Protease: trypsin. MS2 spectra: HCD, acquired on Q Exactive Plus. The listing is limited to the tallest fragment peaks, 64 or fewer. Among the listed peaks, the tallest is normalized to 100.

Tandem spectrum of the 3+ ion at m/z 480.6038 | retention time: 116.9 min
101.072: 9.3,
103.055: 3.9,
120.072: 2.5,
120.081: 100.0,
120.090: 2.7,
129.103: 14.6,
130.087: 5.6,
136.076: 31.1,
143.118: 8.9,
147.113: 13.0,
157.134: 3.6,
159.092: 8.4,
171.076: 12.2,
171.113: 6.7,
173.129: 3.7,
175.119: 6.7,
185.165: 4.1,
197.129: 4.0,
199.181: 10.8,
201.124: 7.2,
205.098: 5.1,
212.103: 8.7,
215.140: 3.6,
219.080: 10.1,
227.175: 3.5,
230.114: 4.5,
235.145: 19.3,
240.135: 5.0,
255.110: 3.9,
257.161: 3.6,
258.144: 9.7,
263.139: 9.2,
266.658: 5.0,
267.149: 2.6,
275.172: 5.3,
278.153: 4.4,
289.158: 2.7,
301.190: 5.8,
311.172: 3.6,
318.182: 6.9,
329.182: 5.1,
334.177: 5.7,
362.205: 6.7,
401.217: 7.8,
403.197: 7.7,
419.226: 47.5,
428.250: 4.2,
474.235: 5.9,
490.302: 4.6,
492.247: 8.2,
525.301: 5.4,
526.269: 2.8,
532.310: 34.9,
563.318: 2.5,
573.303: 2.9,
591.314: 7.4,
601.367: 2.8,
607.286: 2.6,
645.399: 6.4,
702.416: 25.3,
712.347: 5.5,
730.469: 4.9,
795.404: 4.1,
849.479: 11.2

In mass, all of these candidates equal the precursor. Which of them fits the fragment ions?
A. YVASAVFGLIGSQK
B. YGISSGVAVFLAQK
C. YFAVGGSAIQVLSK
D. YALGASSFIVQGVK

A, which is YVASAVFGLIGSQK. Matched fragment ions of the b and y series: 14 for A, 3 for B, 1 for C and 1 for D.

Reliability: 0.99
Identified fragments: imm Q = 101.072, imm F = 120.081, y1-H2O = 129.103, y1-NH3 = 130.087, imm Y = 136.076, int. VA-CO = 143.118, y1 = 147.113, int. VA = 171.113, int. LI-CO = 199.181, int. FG = 205.098, int. ASA-H2O = 212.103, int. LI = 227.175, int. ASA = 230.114, a2 = 235.145, y2-H2O = 257.161, y2-NH3 = 258.144, b2 = 263.139, y5++ = 266.658, y2 = 275.172, int. AVF = 318.182, int. VASA = 329.182, b3 = 334.177, y3 = 362.205, y4-H2O = 401.217, b4-H2O = 403.197, y4 = 419.226, b5-H2O = 474.235, b5 = 492.247, y5 = 532.310, a6 = 563.318, b6-H2O = 573.303, b6 = 591.314, y6 = 645.399, y7 = 702.416, b8 = 795.404, y8 = 849.479